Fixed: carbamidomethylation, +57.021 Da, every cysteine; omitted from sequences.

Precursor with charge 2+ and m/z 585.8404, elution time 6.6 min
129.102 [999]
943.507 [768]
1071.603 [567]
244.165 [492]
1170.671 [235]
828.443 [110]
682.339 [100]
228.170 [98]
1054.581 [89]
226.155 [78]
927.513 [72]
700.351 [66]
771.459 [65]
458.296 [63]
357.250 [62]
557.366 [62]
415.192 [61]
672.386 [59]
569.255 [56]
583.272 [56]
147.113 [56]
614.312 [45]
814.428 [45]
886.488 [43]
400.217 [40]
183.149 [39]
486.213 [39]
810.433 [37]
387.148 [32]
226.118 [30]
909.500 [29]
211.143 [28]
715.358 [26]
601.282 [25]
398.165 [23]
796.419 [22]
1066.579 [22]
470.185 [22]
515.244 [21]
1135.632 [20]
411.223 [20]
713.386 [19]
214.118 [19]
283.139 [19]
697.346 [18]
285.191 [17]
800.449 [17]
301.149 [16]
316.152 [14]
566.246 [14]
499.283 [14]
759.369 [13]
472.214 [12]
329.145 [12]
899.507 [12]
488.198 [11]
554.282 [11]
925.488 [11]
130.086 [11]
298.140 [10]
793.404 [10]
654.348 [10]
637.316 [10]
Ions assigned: 147.113 (y(1)); 244.165 (y(2)); 357.250 (y(3)); 458.296 (y(4)); 557.366 (y(5)); 672.386 (y(6)); 771.459 (y(7)); 886.488 (y(8)); 943.507 (y(9)); 1071.603 (y(10)); 228.170 (b(2)); 285.191 (b(3)); 400.217 (b(4)); 499.283 (b(5)); 614.312 (b(6)); 713.386 (b(7)); 814.428 (b(8)); 927.513 (b(9)); 129.102 (y(1)-H2O); 130.086 (y(1)-NH3); 226.155 (y(2)-H2O); 925.488 (y(9)-H2O); 1054.581 (y(10)-NH3); 211.143 (b(2)-NH3); 796.419 (b(8)-H2O); 909.500 (b(9)-H2O); 1170.671 (precursor); 298.140 (internal DVT-H2O); 301.149 (internal KGD); 316.152 (internal DVT); 387.148 (internal GDVD)
Top candidate: VKGDVDVTLPK [very strong]
PTMs: none; Formula: C52H91N13O17; Calculated monoisotopic mass: 1169.6656 Da; Error: +0.6 ppm; Share of listed intensity explained: 81%; Backbone bonds with an ion: 10 of 10; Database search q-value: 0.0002; Observed mass: 1169.666 Da; Order not shown by the fragments: none

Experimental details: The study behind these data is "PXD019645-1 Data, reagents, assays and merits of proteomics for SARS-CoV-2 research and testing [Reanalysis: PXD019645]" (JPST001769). The proteins underwent trypsin digestion. The instrument in this experiment was Orbitrap Fusion Lumos.